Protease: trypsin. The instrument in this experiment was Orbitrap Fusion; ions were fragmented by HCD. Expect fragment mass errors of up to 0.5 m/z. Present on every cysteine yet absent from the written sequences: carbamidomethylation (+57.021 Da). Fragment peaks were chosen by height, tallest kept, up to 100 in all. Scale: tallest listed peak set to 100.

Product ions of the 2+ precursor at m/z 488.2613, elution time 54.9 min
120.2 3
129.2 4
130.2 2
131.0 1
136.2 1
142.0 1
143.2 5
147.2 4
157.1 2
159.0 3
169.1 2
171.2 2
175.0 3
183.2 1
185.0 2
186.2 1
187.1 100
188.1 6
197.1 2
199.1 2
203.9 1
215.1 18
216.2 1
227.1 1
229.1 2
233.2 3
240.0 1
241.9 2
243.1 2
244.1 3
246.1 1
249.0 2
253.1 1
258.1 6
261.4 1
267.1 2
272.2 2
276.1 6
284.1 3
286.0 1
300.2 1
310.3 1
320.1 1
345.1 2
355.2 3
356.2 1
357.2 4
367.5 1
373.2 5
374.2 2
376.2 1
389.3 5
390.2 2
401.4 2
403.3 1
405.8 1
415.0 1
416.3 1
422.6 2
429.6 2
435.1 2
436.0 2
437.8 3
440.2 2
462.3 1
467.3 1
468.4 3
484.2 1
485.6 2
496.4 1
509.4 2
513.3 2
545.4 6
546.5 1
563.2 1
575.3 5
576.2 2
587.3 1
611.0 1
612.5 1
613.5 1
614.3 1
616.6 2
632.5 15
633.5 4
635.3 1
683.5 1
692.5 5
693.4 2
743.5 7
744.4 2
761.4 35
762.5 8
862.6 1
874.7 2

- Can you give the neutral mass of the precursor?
  974.508 Da, obtained as 2 × (m/z − 1.00728).

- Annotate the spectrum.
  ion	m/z
a2	187.1
y6	761.4
b2	215.1
y5	632.5
y6 13C	762.5
y6-H2O	743.5
y2	276.1
y3	389.3
y4	575.3
y5 13C	633.5
y1-H2O	129.2
y1	147.2
y7++	437.8
y3 13C	390.2

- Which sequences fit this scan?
  TLEGWLEK - confident

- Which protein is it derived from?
  1-(5-phosphoribosyl)-5-[(5-phosphoribosylamino)methylideneamino] imidazole-4-carboxamide isomerase (hisA, A0A1S1P8S8), residues 88 to 95.

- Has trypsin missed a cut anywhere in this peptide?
  No, none.

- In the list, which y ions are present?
  y1, y2, y3, y4, y5, y6 and y7.